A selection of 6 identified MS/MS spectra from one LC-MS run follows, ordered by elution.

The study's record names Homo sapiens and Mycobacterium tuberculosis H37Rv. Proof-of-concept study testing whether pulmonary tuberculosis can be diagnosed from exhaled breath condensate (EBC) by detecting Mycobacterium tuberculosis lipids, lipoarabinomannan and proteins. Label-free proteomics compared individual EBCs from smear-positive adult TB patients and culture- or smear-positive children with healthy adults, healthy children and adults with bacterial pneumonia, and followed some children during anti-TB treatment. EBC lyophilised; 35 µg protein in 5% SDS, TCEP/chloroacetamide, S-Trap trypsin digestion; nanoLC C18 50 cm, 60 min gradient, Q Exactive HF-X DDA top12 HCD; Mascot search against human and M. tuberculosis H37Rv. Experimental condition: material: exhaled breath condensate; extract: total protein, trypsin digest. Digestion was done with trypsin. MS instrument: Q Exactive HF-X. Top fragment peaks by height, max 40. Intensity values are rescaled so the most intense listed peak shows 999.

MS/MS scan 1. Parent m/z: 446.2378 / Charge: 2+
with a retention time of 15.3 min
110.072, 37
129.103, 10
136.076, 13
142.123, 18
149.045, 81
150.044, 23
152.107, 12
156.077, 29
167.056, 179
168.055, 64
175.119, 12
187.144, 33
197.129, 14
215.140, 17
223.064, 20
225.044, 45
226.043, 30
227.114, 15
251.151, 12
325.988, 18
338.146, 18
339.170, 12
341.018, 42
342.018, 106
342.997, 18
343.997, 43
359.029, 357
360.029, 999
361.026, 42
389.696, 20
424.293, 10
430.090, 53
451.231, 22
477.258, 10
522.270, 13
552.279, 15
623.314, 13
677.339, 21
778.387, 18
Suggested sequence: LTAEHLAH [0.85]
Error: +0.0 ppm | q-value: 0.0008 | Organism: Mycobacterium tuberculosis | Precursor neutral mass: 890.461 Da | Termini: one end was not made by the enzyme
Assignments:
m/z 110.072: imm(H)
m/z 187.144: a2
m/z 156.077: y1
m/z 677.339: y6
m/z 389.696: y7^2
m/z 778.387: y7
m/z 215.140: b2
m/z 227.114: y2
m/z 552.279: b5
m/z 197.129: b2-18
m/z 339.170: y6^2
m/z 477.258: y4

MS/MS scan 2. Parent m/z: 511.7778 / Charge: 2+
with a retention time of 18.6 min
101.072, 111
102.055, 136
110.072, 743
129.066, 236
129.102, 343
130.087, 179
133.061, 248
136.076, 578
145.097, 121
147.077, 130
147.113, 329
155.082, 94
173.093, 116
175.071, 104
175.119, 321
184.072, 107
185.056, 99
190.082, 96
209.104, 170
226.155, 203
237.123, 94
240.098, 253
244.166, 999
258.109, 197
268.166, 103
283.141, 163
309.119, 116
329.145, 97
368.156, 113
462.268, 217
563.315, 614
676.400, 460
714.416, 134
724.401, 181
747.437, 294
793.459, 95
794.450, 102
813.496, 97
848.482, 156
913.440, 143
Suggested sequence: SSTALTTVSR [0.99]
Error: +0.6 ppm | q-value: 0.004 | Organism: Mycobacterium tuberculosis | Precursor neutral mass: 1021.541 Da | Termini: one end was not made by the enzyme
Assignments:
m/z 563.315: y5
m/z 676.400: y6
m/z 175.119: y1
m/z 747.437: y7
m/z 462.268: y4
m/z 258.109: b3-18
m/z 848.482: y8
m/z 147.077: a2
m/z 175.071: b2
m/z 329.145: b4-18

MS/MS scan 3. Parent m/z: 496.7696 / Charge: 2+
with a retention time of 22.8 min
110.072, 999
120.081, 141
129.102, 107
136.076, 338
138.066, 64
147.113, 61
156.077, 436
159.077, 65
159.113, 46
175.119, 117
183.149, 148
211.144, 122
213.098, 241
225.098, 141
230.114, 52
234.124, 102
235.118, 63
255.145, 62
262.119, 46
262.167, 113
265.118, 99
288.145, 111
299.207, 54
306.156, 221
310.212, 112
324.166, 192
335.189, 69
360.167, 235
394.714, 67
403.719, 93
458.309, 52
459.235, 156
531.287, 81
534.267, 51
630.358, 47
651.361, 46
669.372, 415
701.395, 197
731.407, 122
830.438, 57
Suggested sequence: VSHPIVFGH [0.99]
Error: +0.7 ppm | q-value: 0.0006 | Organism: Mycobacterium tuberculosis | Precursor neutral mass: 991.525 Da | Termini: one end was not made by the enzyme
Assignments:
m/z 110.072: imm(H)
m/z 156.077: y1
m/z 669.372: y6
m/z 213.098: y2
m/z 360.167: y3
m/z 306.156: b3-18
m/z 324.166: b3
m/z 459.235: y4
m/z 183.149: internal-PI-28
m/z 120.081: imm(F)
m/z 225.098: internal-SH
m/z 211.144: internal-PI
m/z 310.212: internal-PIV
m/z 403.719: y7^2
m/z 335.189: y6^2
m/z 138.066: y1-18
m/z 235.118: internal-HP
m/z 159.113: a2

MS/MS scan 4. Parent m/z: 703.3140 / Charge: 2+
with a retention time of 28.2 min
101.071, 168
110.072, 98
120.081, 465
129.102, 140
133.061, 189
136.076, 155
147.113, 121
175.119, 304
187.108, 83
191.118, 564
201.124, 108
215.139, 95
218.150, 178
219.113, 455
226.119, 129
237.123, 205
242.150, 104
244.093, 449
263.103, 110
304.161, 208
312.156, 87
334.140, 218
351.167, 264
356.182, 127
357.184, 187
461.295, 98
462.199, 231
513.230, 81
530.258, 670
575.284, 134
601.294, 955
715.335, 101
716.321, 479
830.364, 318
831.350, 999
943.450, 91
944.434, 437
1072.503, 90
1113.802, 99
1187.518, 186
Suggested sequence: AFDQIDN[Deamidated]APEER [0.99]
Error: -1.6 ppm | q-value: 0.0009 | Organism: Mycobacterium tuberculosis | Precursor neutral mass: 1404.613 Da
Assignments:
m/z 831.350: y7
m/z 601.294: y5
m/z 530.258: y4
m/z 191.118: a2
m/z 716.321: y6
m/z 120.081: imm(F)
m/z 219.113: b2
m/z 244.093: internal-DQ
m/z 944.434: y8
m/z 175.119: y1
m/z 462.199: b4
m/z 334.140: b3
m/z 304.161: y2
m/z 1187.518: y10
m/z 101.071: imm(Q)
m/z 575.284: b5
m/z 263.103: internal-FD
m/z 242.150: internal-QI
m/z 513.230: y4-17

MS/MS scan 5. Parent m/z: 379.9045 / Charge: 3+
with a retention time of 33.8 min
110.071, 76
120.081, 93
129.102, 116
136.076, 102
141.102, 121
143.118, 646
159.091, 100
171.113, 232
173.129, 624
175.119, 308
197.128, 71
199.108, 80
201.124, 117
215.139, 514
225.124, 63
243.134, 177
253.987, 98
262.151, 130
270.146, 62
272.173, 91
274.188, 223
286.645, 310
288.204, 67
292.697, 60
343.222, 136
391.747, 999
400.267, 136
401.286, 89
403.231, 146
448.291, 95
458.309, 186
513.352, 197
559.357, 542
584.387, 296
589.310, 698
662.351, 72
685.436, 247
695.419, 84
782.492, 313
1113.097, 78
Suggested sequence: LEIPTAIKPR [0.99]
Error: -0.1 ppm | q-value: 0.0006 | Organism: Mycobacterium tuberculosis | Precursor neutral mass: 1136.692 Da | Termini: one end was not made by the enzyme
Assignments:
m/z 391.747: y7^2
m/z 215.139: a2
m/z 782.492: y7
m/z 175.119: y1
m/z 584.387: y5
m/z 685.436: y6
m/z 171.113: internal-PT-28
m/z 513.352: y4
m/z 243.134: b2
m/z 343.222: y6^2
m/z 400.267: y3
m/z 448.291: y8^2
m/z 272.173: y2
m/z 199.108: internal-PT
m/z 225.124: b2-18
m/z 270.146: internal-PTA
m/z 292.697: y5^2

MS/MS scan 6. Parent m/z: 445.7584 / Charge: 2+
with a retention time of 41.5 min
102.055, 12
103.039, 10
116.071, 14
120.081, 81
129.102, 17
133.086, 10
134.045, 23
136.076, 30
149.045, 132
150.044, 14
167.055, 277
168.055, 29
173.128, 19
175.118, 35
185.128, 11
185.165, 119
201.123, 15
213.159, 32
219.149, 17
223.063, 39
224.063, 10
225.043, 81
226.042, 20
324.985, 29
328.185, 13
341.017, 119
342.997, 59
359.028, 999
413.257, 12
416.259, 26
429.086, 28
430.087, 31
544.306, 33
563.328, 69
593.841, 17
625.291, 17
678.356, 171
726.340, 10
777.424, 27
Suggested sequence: LVDFGIAR [0.99]
Error: +0.1 ppm | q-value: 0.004 | Organism: Mycobacterium tuberculosis | Precursor neutral mass: 889.502 Da | Termini: one end was not made by the enzyme
Assignments:
m/z 678.356: y6
m/z 185.165: a2
m/z 120.081: imm(F)
m/z 563.328: y5
m/z 175.118: y1
m/z 213.159: b2
m/z 777.424: y7
m/z 416.259: y4
m/z 328.185: b3